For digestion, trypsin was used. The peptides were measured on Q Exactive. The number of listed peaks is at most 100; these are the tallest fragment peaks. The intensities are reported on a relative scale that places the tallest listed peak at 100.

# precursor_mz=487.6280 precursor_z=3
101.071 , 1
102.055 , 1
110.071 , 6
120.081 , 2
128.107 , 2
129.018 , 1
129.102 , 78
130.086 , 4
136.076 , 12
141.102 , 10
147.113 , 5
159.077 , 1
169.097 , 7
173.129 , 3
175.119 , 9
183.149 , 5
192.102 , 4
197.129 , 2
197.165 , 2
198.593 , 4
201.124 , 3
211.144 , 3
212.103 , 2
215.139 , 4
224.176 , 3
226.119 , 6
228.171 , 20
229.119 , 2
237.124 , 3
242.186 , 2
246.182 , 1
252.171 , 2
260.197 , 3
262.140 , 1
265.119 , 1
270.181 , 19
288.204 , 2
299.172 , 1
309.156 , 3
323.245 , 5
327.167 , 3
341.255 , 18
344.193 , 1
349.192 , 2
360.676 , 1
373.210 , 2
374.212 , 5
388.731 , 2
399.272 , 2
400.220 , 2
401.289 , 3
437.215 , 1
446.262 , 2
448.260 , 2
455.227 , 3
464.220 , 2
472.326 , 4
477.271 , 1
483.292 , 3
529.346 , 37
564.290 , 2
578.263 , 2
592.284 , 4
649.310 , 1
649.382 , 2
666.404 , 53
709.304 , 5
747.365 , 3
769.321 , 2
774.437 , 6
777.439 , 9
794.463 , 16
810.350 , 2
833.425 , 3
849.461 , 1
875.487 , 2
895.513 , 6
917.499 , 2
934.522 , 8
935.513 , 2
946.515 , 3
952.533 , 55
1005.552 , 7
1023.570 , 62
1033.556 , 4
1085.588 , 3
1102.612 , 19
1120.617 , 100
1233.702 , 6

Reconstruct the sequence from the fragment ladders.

Given a precursor m/z of 487.6280 and a charge of 3+, the neutral mass equals 1459.862 Da.

y series, read from the C-terminus, beginning at water plus a proton (19.018):
y1 175.119: +156.101 = R
y2 288.204: +113.085 = L/I
y3 401.289: +113.085 = L/I
y4 472.326: +71.037 = A
y5 529.346: +57.020 = G
y6 666.404: +137.058 = H
y7 794.463: +128.059 = Q
y8 895.513: +101.050 = T
y9 952.533: +57.020 = G
y10 1023.570: +71.037 = A
y11 1120.617: +97.047 = P
y12 1233.702: +113.085 = L/I
From the last y ion up to MH+: 227.17 = maybe K + V; order not shown

b ladder, starting at 1.007 for a proton, read from the N-terminus:
b2 228.171: +227.164 = maybe K + V; order not shown
b3 341.255: +113.084 = L/I

So far the sequence reads [227.164 Da]LPAGTQHGALLR, with masses in place of the unread parts. Mass does not tell L from I, so L stands for either.

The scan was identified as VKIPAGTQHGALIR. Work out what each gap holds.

- VK: calculated 227.163, observed 227.164
The peptide's calculated mass is 1459.862 Da.

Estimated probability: 0.99
Fragment ions: 1120.62: y11 | 1023.57: y10 | 952.53: y9 | 666.40: y6 | 529.35: y5 | 228.17: b2 | 1102.61: y11-H2O | 341.26: b3 | 794.46: y7 | 141.10: int(PA-CO) | 175.12: y1 | 777.44: y7-NH3 | 934.52: y9-H2O | 169.10: int(PA) | 1005.55: y10-H2O | 895.51: y8 | 226.12: int(PAG) | 110.07: imm H | 1233.70: y12 | 323.25: b3-H2O | 374.21: y11^3 | 592.28: int(PAGTQH) | 472.33: y4 | 211.14: b2-NH3 | 327.17: int(PAGT) | 401.29: y3 | 455.23: int(PAGTQ) | 935.51: y9-NH3 | 448.26: y8^2 | 288.20: y2 | 649.38: y6-NH3 | 242.19: int(KI) | 101.07: imm Q | 159.08: int(GT)